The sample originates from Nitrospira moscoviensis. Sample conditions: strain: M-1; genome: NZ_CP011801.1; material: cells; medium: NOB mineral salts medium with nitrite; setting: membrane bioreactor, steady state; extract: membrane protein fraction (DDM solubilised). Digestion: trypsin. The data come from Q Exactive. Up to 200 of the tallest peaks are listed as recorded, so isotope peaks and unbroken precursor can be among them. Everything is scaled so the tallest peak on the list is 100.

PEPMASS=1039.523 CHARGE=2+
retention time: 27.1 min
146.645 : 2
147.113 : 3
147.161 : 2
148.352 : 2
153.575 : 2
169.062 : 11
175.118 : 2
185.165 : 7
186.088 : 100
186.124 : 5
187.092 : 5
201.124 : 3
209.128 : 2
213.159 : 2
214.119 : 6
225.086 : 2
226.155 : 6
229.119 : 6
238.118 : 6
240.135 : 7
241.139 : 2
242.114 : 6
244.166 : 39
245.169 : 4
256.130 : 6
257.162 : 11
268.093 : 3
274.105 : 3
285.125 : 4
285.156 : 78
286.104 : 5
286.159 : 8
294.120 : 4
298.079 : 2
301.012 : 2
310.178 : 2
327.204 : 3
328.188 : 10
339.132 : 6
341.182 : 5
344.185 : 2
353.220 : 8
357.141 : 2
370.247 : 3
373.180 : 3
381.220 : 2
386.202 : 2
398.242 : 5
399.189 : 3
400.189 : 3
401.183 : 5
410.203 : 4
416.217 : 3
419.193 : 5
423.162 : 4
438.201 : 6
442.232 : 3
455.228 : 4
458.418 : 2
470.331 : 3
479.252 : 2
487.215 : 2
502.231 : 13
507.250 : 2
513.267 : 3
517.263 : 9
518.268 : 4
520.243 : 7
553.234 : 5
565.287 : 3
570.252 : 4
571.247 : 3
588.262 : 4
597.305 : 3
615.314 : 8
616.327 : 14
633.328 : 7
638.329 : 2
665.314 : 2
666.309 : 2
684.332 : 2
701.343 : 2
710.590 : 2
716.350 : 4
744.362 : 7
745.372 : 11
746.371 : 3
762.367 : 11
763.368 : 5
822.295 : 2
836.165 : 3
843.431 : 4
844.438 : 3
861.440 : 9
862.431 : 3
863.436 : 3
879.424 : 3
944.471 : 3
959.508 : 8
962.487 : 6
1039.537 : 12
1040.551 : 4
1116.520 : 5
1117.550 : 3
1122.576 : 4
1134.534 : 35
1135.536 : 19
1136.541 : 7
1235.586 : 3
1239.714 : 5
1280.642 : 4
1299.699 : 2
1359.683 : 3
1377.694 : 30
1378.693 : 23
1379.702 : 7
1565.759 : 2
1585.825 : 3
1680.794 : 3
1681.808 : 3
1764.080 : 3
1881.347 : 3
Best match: ANVIDSTPGTYTIEVTGDPK
Confidence in the match: near certain
Share of listed intensity explained: 61% | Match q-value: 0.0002 | From protein: Acetolactate synthase small subunit (ilvH, A0A0K2G8V2) | Protein positions: 110-129 | Organism: Nitrospira moscoviensis | Precursor neutral mass: 2077.031 Da | Order not shown by the fragments: A1-N2, S6-T7, G9-T10, T12-I13, G17-D18
Matched peaks:
147.113 y1
169.062 b2-NH3
185.165 VI-CO internal
186.088 b2
186.124 NV-CO internal
187.092 b2 iso1
201.124 VT internal
213.159 VI internal
214.119 NV internal
226.155 y2-H2O
229.119 ID internal
238.118 TPG-H2O internal
244.166 y2
245.169 y2 iso1
256.130 TPG internal
257.162 a3
274.105 TGD internal
285.156 b3
286.159 b3 iso1
327.204 NVI internal
328.188 VID internal
341.182 y3-H2O
344.185 TIE internal
370.247 a4
381.220 b4-NH3
398.242 b4
399.189 y4-NH3
416.217 y4
419.193 PGTY internal
442.232 NVID internal
479.252 TYTI internal
507.250 YTIE internal
513.267 b5
517.263 y5
518.268 y5 iso1
520.243 PGTYT internal
616.327 y6
633.328 PGTYTI internal
701.343 b7
745.372 y7
746.371 y7 iso1
959.508 y9
1122.576 y10
1280.642 y12
1359.683 y13-H2O
1377.694 y13
1378.693 y13 iso1
1379.702 y13 iso2
1565.759 y15
1680.794 y16
1681.808 y16 iso1